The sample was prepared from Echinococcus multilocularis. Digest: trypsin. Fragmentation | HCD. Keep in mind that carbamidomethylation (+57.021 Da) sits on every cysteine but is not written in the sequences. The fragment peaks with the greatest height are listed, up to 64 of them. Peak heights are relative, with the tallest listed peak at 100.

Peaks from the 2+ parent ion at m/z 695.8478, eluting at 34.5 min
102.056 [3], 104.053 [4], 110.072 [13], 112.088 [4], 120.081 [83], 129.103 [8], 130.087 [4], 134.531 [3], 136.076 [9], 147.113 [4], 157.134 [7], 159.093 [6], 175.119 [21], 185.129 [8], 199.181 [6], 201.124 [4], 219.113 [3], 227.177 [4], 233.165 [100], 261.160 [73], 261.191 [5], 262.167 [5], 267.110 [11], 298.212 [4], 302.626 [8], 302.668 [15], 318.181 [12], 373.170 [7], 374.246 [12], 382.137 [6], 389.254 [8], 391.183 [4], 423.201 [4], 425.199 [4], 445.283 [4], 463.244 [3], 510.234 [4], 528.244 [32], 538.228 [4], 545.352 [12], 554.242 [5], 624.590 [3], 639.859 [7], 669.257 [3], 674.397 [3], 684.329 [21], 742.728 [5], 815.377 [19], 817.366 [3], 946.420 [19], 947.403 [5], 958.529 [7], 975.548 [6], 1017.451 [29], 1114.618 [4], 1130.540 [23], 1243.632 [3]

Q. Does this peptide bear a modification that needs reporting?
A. No.

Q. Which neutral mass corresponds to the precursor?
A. The neutral mass is 1389.681 Da, from (m/z − 1.00728) × 2.

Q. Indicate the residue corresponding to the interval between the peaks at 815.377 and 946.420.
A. It works out to 131.043, which fits methionine (M) (residue mass 131.040).

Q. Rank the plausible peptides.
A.
1. FLLAMMGVHEDK, very high, 99%

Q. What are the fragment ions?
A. 147.113 y1, 391.183 y3, 528.244 y4, 684.329 y6, 815.377 y7, 946.420 y8, 1017.451 y9, 1130.540 y10, 1243.632 y11, 261.160 b2, 374.246 b3, 445.283 b4, 129.103 y1-H2O, 130.087 y1-NH3, 373.170 y3-H2O, 510.234 y4-H2O, 233.165 a2, 157.134 internal LA-CO, 185.129 internal LA, 199.181 internal LL-CO, 227.177 internal LL, 267.110 internal HE, 298.212 internal LLA, 382.137 internal HED, 423.201 internal GVHE, 425.199 internal MGVH, 102.056 imm(E), 104.053 imm(M), 110.072 imm(H), 120.081 imm(F)

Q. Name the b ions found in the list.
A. b2, b3 and b4.

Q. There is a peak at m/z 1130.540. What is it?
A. What appears at m/z 1130.540 is y10, namely the last 10 residues (LAMMGVHEDK), charge 1+.

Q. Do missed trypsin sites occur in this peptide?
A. None were missed.

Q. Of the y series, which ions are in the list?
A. y1, y3, y4, y6, y7, y8, y9, y10 and y11.